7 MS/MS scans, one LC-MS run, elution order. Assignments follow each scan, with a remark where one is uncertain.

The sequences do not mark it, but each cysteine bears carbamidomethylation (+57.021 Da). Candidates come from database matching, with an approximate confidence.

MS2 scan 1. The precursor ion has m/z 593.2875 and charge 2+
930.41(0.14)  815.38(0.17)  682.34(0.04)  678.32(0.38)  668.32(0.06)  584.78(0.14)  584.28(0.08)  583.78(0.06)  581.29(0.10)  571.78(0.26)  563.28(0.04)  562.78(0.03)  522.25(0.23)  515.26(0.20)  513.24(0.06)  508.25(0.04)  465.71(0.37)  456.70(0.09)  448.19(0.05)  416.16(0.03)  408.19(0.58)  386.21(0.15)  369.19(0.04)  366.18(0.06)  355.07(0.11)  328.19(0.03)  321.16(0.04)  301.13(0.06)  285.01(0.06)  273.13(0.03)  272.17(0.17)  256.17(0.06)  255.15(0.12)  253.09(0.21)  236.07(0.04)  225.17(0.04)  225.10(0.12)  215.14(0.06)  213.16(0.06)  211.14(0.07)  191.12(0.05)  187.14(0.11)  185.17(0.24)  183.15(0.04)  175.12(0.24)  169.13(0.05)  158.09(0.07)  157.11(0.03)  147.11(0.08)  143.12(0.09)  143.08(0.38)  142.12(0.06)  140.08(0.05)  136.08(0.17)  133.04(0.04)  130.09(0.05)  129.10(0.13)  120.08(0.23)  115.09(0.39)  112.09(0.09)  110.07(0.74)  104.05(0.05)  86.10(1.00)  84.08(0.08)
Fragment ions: no assignments
Call: no peptide assigned

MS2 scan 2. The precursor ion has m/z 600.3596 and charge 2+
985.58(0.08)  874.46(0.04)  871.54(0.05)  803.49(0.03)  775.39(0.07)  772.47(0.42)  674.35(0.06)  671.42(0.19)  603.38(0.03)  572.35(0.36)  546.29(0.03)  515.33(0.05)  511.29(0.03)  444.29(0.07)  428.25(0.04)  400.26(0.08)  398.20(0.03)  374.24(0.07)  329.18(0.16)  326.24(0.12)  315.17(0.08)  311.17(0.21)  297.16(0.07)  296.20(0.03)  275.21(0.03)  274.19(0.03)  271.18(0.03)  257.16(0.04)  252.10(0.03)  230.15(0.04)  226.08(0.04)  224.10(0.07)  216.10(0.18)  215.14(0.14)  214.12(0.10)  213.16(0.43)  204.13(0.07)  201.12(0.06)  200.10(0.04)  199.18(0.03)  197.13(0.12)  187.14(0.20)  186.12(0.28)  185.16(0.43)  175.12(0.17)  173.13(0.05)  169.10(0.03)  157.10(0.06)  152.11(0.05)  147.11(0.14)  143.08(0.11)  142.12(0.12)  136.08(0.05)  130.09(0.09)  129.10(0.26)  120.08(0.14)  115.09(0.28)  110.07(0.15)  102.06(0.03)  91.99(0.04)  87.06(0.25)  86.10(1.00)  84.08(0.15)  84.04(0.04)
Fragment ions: 175.12 [y1], 274.19 [y2], 444.29 [y4], 515.33 [y5], 572.35 [y6], 671.42 [y7], 772.47 [y8], 871.54 [y9], 985.58 [y10], 215.14 [b2], 329.18 [b3], 428.25 [b4], 257.16 [y2-NH3], 197.13 [b2-H2O], 311.17 [b3-H2O], 511.29 [b5-H2O], 187.14 [a2], 400.26 [a4], 129.10 [int VG-CO], 157.10 [int VG], 173.13 [int VT-CO], 185.16 [int LV-CO], 186.12 [int NV-CO], 201.12 [int VT], 213.16 [int LV], 214.12 [int NV], 216.10 [int TN], 297.16 [int TNV-H2O], 315.17 [int TNV], 86.10 [imm. L/I], 87.06 [imm. N]
Call: LTNVTVGAGLVR, 99%

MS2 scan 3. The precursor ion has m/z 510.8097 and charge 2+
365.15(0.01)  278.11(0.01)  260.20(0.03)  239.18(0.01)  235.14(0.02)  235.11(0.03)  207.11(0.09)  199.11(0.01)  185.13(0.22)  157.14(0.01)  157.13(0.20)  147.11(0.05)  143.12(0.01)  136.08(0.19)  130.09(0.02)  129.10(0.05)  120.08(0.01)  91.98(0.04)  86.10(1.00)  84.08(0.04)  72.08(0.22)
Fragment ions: no assignments
Call: unidentified

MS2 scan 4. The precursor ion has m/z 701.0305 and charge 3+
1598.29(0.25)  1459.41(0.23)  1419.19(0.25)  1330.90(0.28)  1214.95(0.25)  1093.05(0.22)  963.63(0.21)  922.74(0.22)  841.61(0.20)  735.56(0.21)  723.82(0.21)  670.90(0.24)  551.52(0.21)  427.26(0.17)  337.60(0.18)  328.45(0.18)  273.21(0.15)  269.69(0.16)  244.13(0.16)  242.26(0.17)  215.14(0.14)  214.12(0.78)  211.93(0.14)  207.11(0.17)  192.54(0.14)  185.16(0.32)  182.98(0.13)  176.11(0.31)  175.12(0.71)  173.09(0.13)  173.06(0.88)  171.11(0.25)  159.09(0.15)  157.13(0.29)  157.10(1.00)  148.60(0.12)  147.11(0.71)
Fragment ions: no assignments
Call: no peptide assigned

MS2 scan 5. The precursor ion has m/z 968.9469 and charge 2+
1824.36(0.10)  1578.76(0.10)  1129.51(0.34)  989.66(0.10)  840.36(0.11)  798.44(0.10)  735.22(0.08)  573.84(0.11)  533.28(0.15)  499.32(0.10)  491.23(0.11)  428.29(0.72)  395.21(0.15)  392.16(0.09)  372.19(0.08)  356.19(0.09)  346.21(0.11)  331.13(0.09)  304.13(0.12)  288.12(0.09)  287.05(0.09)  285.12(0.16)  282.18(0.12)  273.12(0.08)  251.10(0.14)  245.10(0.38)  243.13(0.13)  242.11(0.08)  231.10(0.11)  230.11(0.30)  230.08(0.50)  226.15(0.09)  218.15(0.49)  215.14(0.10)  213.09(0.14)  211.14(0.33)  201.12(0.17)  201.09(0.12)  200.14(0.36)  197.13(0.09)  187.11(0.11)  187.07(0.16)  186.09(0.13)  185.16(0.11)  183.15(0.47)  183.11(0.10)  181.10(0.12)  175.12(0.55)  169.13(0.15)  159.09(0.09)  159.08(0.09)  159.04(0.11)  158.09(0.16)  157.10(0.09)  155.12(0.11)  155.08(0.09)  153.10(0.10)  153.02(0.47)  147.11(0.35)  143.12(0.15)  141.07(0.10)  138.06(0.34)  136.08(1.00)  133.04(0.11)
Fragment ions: no assignments
Call: no confident match

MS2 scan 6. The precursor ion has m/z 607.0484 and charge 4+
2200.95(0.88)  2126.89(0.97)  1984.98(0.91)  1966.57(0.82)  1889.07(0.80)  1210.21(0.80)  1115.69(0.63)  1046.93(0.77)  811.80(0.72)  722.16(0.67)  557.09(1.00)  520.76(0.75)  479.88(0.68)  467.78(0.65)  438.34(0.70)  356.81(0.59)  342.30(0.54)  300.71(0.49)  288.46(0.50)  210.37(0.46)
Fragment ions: no assignments
Call: no reliable match

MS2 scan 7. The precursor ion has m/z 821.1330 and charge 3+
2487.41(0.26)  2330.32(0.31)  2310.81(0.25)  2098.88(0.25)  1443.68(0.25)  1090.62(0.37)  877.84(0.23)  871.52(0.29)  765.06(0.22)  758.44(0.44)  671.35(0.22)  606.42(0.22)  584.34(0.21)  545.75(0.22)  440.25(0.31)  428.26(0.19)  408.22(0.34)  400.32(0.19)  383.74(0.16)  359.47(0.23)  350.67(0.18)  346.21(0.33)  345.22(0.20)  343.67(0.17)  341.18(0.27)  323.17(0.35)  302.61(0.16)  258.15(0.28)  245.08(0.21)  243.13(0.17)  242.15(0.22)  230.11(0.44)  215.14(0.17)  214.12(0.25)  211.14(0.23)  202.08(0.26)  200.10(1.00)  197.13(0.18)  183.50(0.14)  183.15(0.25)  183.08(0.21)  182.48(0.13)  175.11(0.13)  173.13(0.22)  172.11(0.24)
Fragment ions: 346.21 [y3], 758.44 [y7], 871.52 [y8], 211.14 [b2], 1090.62 [b10], 258.15 [y2-NH3], 183.15 [a2], 408.22 [int PPNV]
Call: LPPNVLVEDLIQAGMIGLLEAQK, 60%

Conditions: The sample under study is from Vibrio anguillarum. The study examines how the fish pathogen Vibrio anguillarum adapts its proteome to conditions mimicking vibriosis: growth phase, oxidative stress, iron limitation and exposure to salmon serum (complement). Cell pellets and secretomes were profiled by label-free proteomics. Cultures in LB with 2% salt (LBs20) at 25°C harvested at several OD600 values or grown in M9va with salmon serum; pellet and secretome separated, bead homogenization, TCA precipitation, trypsin digestion, nanoLC-MS/MS on Ultimate 3000 with Q Exactive. The peptides come from proteins digested with trypsin. Note that the data were acquired on Q Exactive with HCD fragmentation.